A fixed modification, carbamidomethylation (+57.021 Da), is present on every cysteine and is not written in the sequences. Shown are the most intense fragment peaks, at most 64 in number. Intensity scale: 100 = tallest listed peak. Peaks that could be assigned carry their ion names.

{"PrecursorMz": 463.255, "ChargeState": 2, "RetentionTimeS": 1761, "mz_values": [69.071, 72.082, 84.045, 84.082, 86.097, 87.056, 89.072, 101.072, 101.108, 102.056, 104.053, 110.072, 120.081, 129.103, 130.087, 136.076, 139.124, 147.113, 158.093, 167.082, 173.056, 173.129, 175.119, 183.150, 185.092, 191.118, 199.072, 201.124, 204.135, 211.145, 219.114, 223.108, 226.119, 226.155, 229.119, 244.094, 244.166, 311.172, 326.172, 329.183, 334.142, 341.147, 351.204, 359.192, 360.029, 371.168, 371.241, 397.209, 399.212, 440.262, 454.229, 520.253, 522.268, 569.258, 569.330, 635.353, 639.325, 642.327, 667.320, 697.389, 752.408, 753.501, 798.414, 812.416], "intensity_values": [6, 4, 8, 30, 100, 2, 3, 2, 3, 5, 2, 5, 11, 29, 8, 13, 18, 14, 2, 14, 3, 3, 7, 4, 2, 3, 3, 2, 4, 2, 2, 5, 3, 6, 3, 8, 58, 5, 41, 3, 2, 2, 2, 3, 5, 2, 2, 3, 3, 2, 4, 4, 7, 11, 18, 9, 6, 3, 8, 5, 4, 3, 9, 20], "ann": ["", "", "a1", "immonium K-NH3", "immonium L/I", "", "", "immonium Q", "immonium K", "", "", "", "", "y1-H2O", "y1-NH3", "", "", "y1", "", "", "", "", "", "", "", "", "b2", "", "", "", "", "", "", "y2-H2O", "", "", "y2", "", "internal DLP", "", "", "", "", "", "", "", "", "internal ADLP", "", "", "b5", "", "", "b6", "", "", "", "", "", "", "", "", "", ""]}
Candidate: (-17.03)-QSLAADLPK, probability 0.75
Precursor neutral mass: 924.495 Da

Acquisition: Conditions of this sample: organism: Treponema phagedenis; material: cell pellet. Digest: trypsin. Acquired on Q Exactive.